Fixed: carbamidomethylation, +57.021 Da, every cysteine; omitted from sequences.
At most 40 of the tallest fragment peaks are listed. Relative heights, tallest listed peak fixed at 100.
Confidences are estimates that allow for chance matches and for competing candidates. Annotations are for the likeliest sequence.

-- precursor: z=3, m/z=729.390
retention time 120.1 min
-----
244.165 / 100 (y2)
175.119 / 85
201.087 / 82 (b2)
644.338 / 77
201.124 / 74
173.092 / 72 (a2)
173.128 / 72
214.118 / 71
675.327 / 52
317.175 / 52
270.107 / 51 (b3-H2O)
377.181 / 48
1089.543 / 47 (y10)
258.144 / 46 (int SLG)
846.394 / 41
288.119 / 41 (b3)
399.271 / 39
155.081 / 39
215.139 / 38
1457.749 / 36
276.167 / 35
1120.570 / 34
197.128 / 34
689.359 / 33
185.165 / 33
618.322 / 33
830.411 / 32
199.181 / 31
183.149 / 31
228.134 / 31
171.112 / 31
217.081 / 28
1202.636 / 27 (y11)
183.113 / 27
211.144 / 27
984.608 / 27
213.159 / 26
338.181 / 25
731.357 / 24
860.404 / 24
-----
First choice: AESLGLVNSIIHDAGHTQVPK (good, 90%)
Modified residues: none
Bond coverage: 5 of 20
Protein: peptidyl-tRNA hydrolase (G4VFP2)
Taxon: Schistosoma mansoni
Measured neutral mass: 2185.148 Da
Stretches of unproven order: A1-E2, L4-I10, H12-V19, P20-K21

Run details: Source organism: Schistosoma mansoni. Sample details: material: male head; time: adult, 45 days after mouse infection; sex: male. Protease for the digest: trypsin.